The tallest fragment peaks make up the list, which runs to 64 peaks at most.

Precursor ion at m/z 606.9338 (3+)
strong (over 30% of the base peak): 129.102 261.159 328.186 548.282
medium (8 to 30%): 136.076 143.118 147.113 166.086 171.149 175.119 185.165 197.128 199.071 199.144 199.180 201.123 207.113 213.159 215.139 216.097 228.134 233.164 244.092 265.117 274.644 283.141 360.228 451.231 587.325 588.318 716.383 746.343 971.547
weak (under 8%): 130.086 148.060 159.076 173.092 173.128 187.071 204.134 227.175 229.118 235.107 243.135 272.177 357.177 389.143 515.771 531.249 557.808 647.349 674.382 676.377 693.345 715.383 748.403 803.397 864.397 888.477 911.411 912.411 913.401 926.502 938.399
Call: EYNESFGEDTVPFER
Certainty: fairly confident
Runners-up: none
Modified residues: none; Elemental formula: C80H111N19O30; Calculated monoisotopic mass: 1817.7744 Da; Bond coverage: 5 of 14; Order taken from the database: E1-D9, F13-E14
Matched peaks: imm. Y (136.076); y1 (175.119); a2 (265.117); y4²⁺ (274.644); b3-H2O (389.143); y3 (451.231); y4-NH3 (531.249); y4 (548.282); y5 (647.349); y6 (748.403)

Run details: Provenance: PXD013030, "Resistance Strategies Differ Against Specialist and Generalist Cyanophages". The sample: organism: Synechococcus; treatment: cyanophage infection. The digestion used trypsin. Instrument: Q Exactive; fragmentation: HCD.